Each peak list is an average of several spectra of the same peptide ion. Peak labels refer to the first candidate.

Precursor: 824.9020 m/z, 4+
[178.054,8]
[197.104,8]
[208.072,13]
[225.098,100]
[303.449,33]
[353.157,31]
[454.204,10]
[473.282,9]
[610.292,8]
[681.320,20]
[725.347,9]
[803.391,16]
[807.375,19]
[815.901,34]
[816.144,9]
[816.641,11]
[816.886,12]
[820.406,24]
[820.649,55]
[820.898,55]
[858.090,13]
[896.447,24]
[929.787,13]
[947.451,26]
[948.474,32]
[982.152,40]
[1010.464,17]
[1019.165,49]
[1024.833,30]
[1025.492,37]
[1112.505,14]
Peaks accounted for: 197.104 a2, 225.098 b2, 353.157 b3, 454.204 b4, 473.282 y5, 610.292 b6, 820.406 parent-H2O++++, 820.649 parent-NH3++++, 820.898 parent-NH3++++ M+1, 858.090 y25+++, 896.447 y26+++, 948.474 y28+++, 982.152 y29+++, 1010.464 y10, 1024.833 y30+++
Best candidate: SHQTGVN(deam)GENNSVRLSIQGGHLGHDNNGGIAR [possible]; alternatively SHQTGVNGEN(deam)NSVRLSIQGGHLGHDNNGGIAR [unlikely]; alternatively SHQTGVNGENN(deam)SVRLSIQGGHLGHDNNGGIAR [unlikely]

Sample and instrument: Organism: Escherichia coli. Fragmentation = HCD.